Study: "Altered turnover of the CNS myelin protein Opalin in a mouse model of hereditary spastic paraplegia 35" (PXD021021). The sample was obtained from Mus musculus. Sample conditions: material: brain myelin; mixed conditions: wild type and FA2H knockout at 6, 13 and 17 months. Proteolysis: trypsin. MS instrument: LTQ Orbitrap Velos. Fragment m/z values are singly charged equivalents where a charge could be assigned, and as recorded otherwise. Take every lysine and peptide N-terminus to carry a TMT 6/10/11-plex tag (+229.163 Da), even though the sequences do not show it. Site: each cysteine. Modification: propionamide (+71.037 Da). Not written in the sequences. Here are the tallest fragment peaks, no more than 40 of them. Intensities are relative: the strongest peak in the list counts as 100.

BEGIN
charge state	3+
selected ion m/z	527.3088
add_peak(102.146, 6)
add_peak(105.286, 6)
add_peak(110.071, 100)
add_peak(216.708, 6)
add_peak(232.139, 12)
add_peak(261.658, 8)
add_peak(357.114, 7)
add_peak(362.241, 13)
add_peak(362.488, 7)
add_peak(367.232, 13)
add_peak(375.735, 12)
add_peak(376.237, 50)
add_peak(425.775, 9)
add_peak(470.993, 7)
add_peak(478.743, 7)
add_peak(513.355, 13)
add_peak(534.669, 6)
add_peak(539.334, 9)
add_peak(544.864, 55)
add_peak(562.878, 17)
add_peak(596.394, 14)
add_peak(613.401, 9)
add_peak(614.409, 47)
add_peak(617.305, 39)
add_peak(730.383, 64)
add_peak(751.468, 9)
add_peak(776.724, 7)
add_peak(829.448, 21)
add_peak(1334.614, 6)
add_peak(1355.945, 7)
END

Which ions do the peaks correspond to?
232.139 y2
617.305 y6
730.383 y7
829.448 y8
513.355 b3
614.409 b4
751.468 b5
376.237 b5²⁺
425.775 b6²⁺
539.334 b8²⁺
596.394 b4-H2O
367.232 b5-H2O²⁺
110.071 imm H

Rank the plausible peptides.
* LGITHVLNAAEGR (confidence 0.99)

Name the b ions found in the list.
b3, b4, b5, b6 and b8.